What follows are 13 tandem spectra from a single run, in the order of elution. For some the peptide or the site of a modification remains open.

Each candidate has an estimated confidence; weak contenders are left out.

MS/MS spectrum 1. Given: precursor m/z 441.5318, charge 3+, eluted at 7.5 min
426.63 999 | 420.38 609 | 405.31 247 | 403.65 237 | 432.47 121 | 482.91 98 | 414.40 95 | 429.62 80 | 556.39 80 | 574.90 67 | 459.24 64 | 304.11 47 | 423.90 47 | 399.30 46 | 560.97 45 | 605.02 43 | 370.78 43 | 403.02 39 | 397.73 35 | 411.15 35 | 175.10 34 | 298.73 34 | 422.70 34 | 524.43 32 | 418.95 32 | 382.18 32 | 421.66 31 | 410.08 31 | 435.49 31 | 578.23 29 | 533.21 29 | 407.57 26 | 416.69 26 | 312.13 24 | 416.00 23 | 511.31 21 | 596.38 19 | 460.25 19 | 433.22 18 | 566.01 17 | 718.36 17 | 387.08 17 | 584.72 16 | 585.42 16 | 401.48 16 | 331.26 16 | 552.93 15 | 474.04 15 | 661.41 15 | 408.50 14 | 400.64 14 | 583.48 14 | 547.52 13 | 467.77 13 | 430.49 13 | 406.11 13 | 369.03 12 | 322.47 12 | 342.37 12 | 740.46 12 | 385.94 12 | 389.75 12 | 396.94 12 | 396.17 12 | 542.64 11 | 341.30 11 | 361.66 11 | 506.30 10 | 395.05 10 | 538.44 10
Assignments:
mz,ion
175.10,y1
312.13,y2
459.24,y3
370.78,y6^2+
482.91,y8^2+
556.39,y9^2+
605.02,y10^2+
403.65,y10^3+
432.47,b8^2+
574.90,b10^2+
460.25,y3 isotope
Sequences that fit:
  (+57.02)-GPM(+15.99)SHGSHFHR, probability 40%
  GPM(+15.99)SH(+57.02)GSHFHR, probability 30%
These differ only in where the modification sits.

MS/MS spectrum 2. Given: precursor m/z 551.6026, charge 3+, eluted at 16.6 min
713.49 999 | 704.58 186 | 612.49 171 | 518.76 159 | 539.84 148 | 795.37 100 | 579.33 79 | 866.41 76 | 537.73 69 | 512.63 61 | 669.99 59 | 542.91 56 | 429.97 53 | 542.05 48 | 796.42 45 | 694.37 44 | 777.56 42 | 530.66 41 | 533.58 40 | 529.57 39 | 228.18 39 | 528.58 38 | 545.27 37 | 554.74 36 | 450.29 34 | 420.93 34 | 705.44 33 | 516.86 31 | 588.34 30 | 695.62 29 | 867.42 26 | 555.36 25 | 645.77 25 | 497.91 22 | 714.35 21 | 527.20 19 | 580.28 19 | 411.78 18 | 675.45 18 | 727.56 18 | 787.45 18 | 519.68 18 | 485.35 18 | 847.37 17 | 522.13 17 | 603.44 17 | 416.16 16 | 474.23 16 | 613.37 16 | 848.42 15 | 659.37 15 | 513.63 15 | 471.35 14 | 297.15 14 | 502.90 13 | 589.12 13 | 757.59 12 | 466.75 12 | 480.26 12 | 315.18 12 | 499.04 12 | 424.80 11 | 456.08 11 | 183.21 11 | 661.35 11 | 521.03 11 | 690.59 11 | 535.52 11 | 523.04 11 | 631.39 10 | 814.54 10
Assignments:
mz,ion
450.29,y3
579.33,y4
694.37,y5
795.37,y6
866.41,y7
497.91,y8^2+
554.74,y9^2+
612.49,y10^2+
669.99,y11^2+
713.49,y12^2+
518.76,y13^3+
228.18,b2
545.27,b5
429.97,b8^2+
537.73,b10^2+
704.58,y12-H2O^2+
580.28,y4 isotope
796.42,y6 isotope
867.42,y7 isotope
Sequences that fit:
  VKSDN(+0.98)NKATDEFQR, probability 85%
  VKSDNN(+0.98)KATDEFQR, probability 15%
These differ only in where the modification sits.
Modified residues: deamidation on N5 | Share of listed intensity explained: 65% | Bond coverage: 11 of 13

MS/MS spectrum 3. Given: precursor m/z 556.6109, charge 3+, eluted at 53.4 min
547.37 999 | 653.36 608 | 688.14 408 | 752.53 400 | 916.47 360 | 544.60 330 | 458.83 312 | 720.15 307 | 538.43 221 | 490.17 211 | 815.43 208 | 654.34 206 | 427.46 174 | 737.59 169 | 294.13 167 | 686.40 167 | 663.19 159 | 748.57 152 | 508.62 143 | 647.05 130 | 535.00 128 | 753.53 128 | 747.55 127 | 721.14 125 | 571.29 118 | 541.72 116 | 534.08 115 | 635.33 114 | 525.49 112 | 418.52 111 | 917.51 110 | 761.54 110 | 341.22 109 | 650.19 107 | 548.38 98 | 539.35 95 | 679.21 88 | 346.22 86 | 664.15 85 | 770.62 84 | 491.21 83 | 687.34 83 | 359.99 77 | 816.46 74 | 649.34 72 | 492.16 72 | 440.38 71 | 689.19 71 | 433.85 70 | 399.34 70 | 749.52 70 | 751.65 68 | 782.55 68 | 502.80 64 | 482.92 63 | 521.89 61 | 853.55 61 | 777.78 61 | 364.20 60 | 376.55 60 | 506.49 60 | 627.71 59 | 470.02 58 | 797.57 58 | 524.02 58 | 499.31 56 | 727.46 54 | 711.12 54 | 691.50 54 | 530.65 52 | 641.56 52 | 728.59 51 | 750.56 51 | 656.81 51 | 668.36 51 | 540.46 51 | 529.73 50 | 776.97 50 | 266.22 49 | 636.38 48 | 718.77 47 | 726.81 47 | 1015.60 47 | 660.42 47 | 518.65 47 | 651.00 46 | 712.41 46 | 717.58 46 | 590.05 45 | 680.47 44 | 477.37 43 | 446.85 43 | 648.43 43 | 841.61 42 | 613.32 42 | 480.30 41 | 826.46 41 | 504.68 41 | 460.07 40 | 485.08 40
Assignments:
mz,ion
341.22,y3
440.38,y4
571.29,y5
686.40,y6
815.43,y7
916.47,y8
458.83,y8^2+
1015.60,y9
688.14,y12^2+
737.59,y13^2+
294.13,b2
490.17,b4
653.36,b5
752.53,b6
853.55,b7
427.46,b7^2+
761.54,b13^2+
668.36,y6-H2O
635.33,b5-H2O
491.21,b4 isotope
636.38,b5-H2O isotope
654.34,b5 isotope
687.34,y6 isotope
753.53,b6 isotope
816.46,y7 isotope
917.51,y8 isotope
Sequences that fit:
  (+57.02)-HVPVYVTEDMVGHK, probability 45%
  H(+57.02)VPVYVTEDMVGHK, probability 40%
These differ only in where the modification sits.

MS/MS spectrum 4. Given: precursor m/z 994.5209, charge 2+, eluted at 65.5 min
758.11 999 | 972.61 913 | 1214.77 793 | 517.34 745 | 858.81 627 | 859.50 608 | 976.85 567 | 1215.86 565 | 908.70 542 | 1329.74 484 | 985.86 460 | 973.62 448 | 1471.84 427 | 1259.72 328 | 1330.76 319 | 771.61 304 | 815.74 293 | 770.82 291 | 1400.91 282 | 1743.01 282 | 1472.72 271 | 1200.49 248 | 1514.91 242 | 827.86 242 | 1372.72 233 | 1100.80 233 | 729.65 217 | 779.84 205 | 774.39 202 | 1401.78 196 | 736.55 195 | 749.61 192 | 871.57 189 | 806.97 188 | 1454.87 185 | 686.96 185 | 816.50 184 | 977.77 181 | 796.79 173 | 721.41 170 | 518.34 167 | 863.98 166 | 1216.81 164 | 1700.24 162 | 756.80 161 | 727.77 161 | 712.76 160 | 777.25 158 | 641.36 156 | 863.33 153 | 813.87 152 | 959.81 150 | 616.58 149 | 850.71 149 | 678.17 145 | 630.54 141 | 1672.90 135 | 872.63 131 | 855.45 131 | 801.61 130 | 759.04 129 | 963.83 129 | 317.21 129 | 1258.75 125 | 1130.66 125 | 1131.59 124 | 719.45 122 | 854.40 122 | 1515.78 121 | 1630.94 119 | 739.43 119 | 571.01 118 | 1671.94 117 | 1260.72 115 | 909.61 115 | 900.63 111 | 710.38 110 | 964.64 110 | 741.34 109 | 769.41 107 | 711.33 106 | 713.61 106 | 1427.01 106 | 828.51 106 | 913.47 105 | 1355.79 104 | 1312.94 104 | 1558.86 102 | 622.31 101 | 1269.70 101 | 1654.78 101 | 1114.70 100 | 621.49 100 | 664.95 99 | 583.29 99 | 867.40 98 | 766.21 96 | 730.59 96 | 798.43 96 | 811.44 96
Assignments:
mz,ion
317.21,y3
517.34,y5
616.58,y6
729.65,y7
972.61,y9
1100.80,y10
1214.77,y11
1329.74,y12
1400.91,y13
1514.91,y14
758.11,y14^2+
815.74,y15^2+
908.70,y17^2+
774.39,b8
1130.66,b11
1259.72,b12
1372.72,b13
1471.84,b14
1558.86,b15
1671.94,b16
1743.01,b17
641.36,b7-H2O
1355.79,b13-NH3
1654.78,b16-NH3
858.81,y8 or y16^2+
985.86,precursor-H2O^2+
518.34,y5 isotope
730.59,y7 isotope
973.62,y9 isotope
1215.86,y11 isotope
1260.72,b12 isotope
1330.76,y12 isotope
1401.78,y13 isotope
1472.72,b14 isotope
1515.78,y14 isotope
1672.90,b16 isotope
Sequences that fit:
  TAVSN(+0.98)NADNKNELVSLAVK, probability 85%
  TAVSNN(+0.98)ADNKNELVSLAVK, probability 15%
These differ only in where the modification sits.
Modified residues: deamidation on N5 | Share of listed intensity explained: 54% | Bond coverage: 15 of 18

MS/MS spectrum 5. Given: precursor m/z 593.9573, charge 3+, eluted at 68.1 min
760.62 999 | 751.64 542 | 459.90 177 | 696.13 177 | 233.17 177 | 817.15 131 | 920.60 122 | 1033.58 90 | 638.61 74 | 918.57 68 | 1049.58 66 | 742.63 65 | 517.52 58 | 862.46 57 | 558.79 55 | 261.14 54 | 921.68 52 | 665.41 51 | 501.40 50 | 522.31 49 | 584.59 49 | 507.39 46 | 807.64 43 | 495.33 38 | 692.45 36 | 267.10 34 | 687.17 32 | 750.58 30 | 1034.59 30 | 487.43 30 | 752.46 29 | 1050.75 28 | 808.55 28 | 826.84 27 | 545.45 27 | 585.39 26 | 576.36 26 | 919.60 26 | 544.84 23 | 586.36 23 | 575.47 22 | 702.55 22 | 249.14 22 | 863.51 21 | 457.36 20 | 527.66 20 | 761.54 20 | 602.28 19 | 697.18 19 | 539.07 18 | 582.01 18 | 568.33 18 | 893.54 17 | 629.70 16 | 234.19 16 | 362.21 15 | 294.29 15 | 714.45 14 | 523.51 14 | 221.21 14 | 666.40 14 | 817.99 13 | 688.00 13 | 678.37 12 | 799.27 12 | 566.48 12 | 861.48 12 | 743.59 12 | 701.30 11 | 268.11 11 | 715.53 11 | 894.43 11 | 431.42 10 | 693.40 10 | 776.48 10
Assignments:
mz,ion
457.36,y3
918.57,y7
459.90,y7^2+
1033.58,y8
517.52,y8^2+
638.61,y10^2+
696.13,y11^2+
760.62,y12^2+
817.15,y13^2+
261.14,b2
862.46,b7
751.64,y12-H2O^2+
233.17,a2
863.51,b7 isotope
1034.59,y8 isotope
Sequences that fit:
  FIEDNKN(+0.98)GFKEFYK, probability 98%
Modified residues: deamidation on N7 | Share of listed intensity explained: 63% | Bond coverage: 7 of 13

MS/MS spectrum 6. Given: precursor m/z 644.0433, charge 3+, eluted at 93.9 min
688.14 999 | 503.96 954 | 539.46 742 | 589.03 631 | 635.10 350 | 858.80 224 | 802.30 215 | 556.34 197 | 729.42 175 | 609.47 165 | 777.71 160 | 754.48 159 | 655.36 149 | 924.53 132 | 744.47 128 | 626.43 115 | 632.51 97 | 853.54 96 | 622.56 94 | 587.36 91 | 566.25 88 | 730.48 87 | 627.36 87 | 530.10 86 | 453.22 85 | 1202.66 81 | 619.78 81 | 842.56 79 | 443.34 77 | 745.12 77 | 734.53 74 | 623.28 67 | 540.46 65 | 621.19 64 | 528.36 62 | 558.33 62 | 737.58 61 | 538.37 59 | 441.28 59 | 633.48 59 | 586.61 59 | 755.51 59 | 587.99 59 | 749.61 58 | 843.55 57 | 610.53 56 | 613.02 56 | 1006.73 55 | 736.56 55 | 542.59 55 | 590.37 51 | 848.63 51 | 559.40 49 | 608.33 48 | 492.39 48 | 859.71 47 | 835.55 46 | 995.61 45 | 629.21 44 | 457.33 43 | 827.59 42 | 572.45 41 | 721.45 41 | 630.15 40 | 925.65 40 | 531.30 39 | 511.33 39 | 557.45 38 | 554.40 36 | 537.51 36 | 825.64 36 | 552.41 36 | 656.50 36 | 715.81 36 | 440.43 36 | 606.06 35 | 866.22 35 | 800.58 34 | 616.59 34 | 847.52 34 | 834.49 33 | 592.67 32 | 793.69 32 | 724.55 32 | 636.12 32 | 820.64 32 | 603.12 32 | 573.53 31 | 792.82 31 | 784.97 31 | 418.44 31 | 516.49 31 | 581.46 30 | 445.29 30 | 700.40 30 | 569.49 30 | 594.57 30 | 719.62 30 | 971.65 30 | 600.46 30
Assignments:
mz,ion
724.55,y6
503.96,y9^2+
589.03,y11^2+
688.14,y13^2+
744.47,y14^2+
802.30,y15^2+
858.80,y16^2+
443.34,b4
556.34,b5
655.36,b6
754.48,b7
853.54,b8
924.53,b9
538.37,b5-H2O
835.55,b8-H2O
539.46,y5 or y10^2+
557.45,b5 isotope
656.50,b6 isotope
755.51,b7 isotope
925.65,b9 isotope
Sequences that fit:
  VDLDLVVVAPNAK(+57.02)PPVAR, probability 70%

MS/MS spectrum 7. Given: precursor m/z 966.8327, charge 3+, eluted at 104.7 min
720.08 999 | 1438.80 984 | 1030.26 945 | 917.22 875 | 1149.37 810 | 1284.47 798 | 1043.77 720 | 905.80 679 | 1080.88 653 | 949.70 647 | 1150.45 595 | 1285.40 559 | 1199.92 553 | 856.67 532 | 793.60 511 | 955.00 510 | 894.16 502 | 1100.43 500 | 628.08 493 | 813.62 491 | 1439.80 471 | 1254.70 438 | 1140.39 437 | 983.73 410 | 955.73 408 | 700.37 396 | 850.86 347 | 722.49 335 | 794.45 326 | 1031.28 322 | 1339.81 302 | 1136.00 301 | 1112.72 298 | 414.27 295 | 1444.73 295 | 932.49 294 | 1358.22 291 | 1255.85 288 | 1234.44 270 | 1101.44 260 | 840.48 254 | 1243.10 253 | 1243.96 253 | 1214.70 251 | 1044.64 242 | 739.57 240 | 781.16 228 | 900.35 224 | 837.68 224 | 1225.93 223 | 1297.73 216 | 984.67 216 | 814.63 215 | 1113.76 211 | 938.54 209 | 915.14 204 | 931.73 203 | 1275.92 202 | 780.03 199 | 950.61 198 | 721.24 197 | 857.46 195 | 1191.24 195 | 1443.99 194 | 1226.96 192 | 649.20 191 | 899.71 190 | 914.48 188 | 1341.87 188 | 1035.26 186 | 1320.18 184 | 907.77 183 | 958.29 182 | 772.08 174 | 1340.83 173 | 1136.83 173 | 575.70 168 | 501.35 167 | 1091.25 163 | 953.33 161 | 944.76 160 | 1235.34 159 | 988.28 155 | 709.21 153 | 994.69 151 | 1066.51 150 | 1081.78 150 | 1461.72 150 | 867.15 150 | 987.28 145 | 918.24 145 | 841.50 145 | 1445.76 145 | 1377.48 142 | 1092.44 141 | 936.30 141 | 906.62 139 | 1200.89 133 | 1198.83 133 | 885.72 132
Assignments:
mz,ion
414.27,y4
501.35,y5
700.37,y7
813.62,y8
983.73,y10
1112.72,y11
1339.81,y13
917.22,y17^2+
1030.26,y19^2+
1080.88,y20^2+
1149.37,y21^2+
1198.83,y22^2+
1284.47,y25^2+
856.67,y25^3+
905.80,y26^3+
840.48,b9
1066.51,b11
1444.73,b14
894.16,b17^2+
987.28,b19^2+
1043.77,b20^2+
1100.43,b21^2+
1136.00,b22^2+
1199.92,b23^2+
1243.10,b24^2+
1320.18,b26^2+
837.68,b16^2+ or y24^3+
814.63,y8 isotope
841.50,b9 isotope
984.67,y10 isotope
1113.76,y11 isotope
1340.83,y13 isotope
1445.76,b14 isotope
Sequences that fit:
  SPFGGGVHTPELH(+57.02)ADNLEGILAQSPGLK, probability 55%
  SPFGGGVHTPELHAD(+57.02)NLEGILAQSPGLK, probability 10%
These differ only in where the modification sits.

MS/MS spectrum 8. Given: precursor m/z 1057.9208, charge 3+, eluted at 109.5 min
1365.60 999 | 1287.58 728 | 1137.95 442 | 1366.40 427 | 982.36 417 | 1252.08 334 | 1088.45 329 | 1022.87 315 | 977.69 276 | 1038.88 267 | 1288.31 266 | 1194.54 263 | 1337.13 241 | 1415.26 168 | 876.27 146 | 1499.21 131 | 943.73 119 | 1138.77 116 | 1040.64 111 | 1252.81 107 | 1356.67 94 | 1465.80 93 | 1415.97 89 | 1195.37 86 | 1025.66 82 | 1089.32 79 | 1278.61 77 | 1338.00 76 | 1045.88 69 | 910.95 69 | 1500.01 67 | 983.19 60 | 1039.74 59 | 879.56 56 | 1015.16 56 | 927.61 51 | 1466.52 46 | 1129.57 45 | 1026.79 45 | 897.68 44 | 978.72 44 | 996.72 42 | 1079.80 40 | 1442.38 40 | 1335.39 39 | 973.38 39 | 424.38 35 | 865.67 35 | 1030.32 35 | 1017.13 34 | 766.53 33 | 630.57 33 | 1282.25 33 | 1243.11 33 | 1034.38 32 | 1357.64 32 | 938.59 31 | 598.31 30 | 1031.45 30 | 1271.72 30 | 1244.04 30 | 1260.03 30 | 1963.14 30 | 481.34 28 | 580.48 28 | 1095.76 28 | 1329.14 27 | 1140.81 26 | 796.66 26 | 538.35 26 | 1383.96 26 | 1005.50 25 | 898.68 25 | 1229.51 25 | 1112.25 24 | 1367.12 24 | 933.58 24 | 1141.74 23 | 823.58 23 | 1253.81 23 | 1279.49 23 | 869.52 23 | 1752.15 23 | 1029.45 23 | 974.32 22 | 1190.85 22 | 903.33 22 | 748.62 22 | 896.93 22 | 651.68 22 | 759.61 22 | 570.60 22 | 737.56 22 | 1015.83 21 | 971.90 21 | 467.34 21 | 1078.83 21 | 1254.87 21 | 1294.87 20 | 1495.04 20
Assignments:
mz,ion
630.57,y5
1025.66,y8
1495.04,y12
876.27,y14^2+
982.36,y16^2+
1038.88,y17^2+
1088.45,y18^2+
1137.95,y19^2+
1194.54,y20^2+
1252.08,y21^2+
1287.58,y22^2+
1337.13,y23^2+
1365.60,y24^2+
1415.26,y25^2+
1465.80,y26^2+
977.69,y26^3+
598.31,b7
897.68,b10
996.72,b11
1095.76,b12
1271.72,b24^2+
1499.21,b28^2+
1356.67,y24-H2O^2+
481.34,b6-H2O
898.68,b10 isotope
1026.79,y8 isotope
Sequences that fit:
  AGITVGVADIVVLPDKQ(+0.98)QILDEHEKLVDR, probability 45%
  AGITVGVADIVVLPDKQQ(+0.98)ILDEHEKLVDR, probability 40%

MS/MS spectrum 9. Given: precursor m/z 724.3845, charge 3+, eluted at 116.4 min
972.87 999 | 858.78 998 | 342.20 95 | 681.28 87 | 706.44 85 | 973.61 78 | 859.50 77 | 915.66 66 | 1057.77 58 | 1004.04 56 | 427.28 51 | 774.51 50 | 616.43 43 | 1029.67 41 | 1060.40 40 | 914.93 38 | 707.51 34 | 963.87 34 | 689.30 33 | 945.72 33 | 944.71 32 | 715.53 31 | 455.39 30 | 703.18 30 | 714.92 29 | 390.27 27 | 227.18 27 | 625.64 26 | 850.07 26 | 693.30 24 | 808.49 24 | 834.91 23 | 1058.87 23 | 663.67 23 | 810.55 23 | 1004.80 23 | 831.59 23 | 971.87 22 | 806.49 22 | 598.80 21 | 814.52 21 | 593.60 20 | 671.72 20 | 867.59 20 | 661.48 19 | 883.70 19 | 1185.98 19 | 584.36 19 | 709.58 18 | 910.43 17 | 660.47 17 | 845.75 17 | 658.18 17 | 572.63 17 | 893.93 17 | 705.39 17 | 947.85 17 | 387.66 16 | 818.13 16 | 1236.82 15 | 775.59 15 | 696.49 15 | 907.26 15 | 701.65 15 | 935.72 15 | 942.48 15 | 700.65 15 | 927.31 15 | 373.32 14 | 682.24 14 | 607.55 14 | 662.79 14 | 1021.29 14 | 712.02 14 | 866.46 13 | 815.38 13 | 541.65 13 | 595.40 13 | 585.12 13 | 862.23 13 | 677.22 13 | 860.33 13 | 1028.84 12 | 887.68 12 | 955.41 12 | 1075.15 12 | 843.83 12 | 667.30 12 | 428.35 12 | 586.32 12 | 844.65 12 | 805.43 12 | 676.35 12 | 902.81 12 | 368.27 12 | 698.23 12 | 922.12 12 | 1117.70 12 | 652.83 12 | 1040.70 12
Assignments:
mz,ion
810.55,y15^2+
858.78,y16^2+
915.66,y17^2+
972.87,y18^2+
1029.67,y19^2+
227.18,b2
342.20,b3
455.39,b4
681.28,y6-NH3 or y19-NH3^3+
Sequences that fit:
  IIDIPSDVTVTFDGN(+0.98)HVTVK, probability 45%
  IIDIPSDVTVTFDGNHVTVK at M+1, probability 5%
The 1 Da shift has two readings: isotope or deamidation.

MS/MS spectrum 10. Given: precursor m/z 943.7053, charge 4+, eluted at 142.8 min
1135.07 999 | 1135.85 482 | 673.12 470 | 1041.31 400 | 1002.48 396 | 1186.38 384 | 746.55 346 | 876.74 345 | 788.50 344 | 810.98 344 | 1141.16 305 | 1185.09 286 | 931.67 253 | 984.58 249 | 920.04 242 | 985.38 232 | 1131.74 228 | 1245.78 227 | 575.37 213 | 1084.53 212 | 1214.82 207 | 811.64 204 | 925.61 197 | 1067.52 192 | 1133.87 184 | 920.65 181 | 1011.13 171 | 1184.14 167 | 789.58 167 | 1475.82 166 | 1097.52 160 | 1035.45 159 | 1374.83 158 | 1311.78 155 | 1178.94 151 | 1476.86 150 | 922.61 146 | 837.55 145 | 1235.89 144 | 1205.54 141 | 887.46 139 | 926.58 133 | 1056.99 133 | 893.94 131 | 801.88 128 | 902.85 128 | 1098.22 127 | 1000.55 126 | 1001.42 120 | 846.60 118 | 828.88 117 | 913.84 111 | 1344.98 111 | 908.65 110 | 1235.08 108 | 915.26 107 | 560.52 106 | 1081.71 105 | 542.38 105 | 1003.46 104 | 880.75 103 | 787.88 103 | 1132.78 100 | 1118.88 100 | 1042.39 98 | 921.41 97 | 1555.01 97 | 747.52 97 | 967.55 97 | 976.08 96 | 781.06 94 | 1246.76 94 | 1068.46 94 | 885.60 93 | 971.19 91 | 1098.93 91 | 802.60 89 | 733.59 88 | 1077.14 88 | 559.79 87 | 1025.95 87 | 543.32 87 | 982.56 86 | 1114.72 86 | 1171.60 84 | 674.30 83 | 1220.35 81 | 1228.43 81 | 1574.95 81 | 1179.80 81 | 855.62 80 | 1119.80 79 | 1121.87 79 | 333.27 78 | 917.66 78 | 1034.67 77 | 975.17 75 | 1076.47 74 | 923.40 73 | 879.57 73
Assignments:
mz,ion
922.61,y8
673.12,y12^2+
746.55,y13^2+
810.98,y14^2+
876.74,y15^2+
984.58,y17^2+
1041.31,y18^2+
1097.52,y19^2+
1186.38,y32^3+
733.59,b14^2+
902.85,b17^2+
967.55,b18^2+
1011.13,b19^2+
1076.47,b20^2+
1141.16,b21^2+
1214.82,b22^2+
846.60,b16^2+ or y22^3+
Sequences that fit:
  DTGTGDTLC(+57.02)GEKN(+0.98)DIILESMEFPEPVIHLSVEPK, probability 85%
Modified residues: carbamidomethylation on C9 and deamidation on N13 | Share of listed intensity explained: 25% | Bond coverage: 11 of 33

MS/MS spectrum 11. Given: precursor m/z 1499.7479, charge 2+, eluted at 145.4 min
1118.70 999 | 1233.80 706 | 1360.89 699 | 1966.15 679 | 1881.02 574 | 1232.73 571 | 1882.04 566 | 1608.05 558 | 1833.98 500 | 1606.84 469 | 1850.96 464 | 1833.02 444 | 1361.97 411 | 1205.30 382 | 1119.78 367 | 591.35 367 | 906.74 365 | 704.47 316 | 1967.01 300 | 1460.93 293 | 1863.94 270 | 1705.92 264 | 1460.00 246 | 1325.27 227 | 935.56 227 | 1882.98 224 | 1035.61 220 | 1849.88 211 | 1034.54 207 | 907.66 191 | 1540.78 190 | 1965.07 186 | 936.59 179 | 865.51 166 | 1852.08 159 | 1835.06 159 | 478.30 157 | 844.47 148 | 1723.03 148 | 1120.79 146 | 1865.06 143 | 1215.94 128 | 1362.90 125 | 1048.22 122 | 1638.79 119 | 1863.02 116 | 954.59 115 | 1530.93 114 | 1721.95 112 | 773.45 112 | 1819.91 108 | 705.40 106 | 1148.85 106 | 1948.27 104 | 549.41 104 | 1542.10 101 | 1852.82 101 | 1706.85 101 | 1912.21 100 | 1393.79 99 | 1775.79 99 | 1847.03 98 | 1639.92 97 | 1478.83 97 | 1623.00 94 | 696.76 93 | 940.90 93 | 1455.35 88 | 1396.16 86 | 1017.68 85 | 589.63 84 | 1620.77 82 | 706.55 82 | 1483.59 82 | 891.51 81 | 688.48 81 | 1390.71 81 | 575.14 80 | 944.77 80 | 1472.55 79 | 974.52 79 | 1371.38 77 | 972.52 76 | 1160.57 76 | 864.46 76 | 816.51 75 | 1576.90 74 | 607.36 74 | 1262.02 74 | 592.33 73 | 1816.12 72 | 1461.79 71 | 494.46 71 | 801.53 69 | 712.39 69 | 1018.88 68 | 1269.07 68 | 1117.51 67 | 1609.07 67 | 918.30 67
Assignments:
mz,ion
478.30,y4
607.36,y5
706.55,y6
906.74,y8
1118.70,y10
1232.73,y11
1360.89,y12
1460.00,y13
1606.84,y14
1721.95,y15
1965.07,y17
591.35,b4
704.47,b5
864.46,b6
935.56,b7
1034.54,b8
1638.79,b13
1881.02,b15
688.48,y6-H2O
1833.02,y16-NH3
1017.68,b8-NH3
1620.77,b13-H2O
1863.02,b15-H2O
1863.94,b15-NH3
592.33,b4 isotope
705.40,b5 isotope
907.66,y8 isotope
1018.88,b8-NH3 isotope
1119.78,y10 isotope
1361.97,y12 isotope
1639.92,b13 isotope
1723.03,y15 isotope
1833.98,y16-NH3 isotope
1865.06,b15-NH3 isotope
1882.04,b15 isotope
Sequences that fit:
  (+57.02)-YLQEIC(+57.02)AVDQDFVKNPDVTVEAFLK, probability 65%

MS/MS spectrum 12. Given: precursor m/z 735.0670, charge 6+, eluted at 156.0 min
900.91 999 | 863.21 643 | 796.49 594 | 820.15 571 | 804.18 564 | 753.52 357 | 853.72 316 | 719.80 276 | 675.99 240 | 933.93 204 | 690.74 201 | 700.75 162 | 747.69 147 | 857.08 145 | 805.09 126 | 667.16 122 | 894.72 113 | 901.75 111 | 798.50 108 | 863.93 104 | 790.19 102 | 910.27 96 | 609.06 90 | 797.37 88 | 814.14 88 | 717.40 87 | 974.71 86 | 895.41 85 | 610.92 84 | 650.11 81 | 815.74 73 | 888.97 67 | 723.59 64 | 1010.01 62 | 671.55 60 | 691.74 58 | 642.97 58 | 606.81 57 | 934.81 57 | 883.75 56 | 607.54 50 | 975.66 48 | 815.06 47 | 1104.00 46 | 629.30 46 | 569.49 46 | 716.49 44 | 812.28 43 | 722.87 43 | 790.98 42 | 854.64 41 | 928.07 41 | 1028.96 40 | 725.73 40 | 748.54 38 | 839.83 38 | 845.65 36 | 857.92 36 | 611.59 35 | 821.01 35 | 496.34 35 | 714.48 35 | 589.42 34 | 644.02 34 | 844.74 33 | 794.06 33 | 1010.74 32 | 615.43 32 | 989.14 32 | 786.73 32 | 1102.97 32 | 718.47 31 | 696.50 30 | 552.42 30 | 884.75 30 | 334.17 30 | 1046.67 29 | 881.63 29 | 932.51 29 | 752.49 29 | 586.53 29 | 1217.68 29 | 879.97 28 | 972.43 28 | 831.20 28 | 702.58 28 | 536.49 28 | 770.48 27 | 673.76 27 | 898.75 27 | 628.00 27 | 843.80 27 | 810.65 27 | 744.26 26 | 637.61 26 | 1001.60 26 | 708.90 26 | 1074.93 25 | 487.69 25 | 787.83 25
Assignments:
mz,ion
496.34,y4
719.80,y20^3+
753.52,y21^3+
796.49,y22^3+
820.15,y23^3+
863.21,y24^3+
900.91,y25^3+
334.17,b3
609.06,b11^2+
804.18,b14^2+
853.72,b15^2+
910.27,b16^2+
974.71,b17^2+ or b9
Sequences that fit:
  FGEPSKEAQEIYNIVLEAETSAIQAIKPGIPLKDIDHIAR at M+1, probability 90%
  FGEPSKEAQEIYN(+0.98)IVLEAETSAIQAIKPGIPLKDIDHIAR, probability 5%
The 1 Da shift has two readings: isotope or deamidation.
Modified residues: none | Share of listed intensity explained: 48% | Bond coverage: 10 of 39

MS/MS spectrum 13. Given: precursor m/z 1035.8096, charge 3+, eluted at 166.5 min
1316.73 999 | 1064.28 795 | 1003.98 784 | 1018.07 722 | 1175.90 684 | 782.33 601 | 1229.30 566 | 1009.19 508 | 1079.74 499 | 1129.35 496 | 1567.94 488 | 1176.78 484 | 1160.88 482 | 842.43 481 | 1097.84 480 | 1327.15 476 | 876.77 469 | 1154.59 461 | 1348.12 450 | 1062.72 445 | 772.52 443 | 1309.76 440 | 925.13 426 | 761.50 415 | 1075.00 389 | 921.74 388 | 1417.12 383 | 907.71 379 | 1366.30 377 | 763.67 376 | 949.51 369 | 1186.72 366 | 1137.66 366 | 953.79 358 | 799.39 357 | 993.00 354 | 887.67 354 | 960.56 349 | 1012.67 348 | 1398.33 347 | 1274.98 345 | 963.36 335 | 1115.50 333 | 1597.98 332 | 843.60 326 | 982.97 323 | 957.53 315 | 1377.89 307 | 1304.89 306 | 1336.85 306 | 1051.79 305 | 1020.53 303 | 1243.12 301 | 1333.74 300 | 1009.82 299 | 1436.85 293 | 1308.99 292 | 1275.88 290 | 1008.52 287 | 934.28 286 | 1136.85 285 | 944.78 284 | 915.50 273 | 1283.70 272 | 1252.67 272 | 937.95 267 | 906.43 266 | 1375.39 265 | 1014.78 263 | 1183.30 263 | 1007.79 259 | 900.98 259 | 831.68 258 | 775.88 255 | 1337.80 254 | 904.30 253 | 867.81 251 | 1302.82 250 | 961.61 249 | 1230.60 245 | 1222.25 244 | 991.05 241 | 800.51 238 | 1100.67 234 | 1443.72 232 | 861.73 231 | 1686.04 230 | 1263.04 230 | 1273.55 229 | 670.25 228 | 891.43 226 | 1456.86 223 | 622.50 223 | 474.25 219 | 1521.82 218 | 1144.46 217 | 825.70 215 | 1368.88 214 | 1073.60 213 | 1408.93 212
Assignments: none made
Sequences that fit: not identified

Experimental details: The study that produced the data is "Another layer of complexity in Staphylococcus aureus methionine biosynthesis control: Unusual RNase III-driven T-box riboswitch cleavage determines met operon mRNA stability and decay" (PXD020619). Taxonomy: Staphylococcus aureus subsp. aureus str. Newman. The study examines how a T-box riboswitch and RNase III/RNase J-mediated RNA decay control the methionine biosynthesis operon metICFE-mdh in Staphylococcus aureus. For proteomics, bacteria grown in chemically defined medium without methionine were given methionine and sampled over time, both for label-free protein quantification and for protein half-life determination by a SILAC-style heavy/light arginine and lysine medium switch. The sample: strain: Newman; material: cells; medium: chemically defined medium without methionine; treatment: methionine addition after methionine deprivation; dose: 10 mM methionine; time: 240 min after methionine addition; method: Orbitrap Elite, label-free. The peptides come from proteins digested with trypsin. The fragments were produced by CID. The fragment scans are low resolution (about ±0.5 m/z).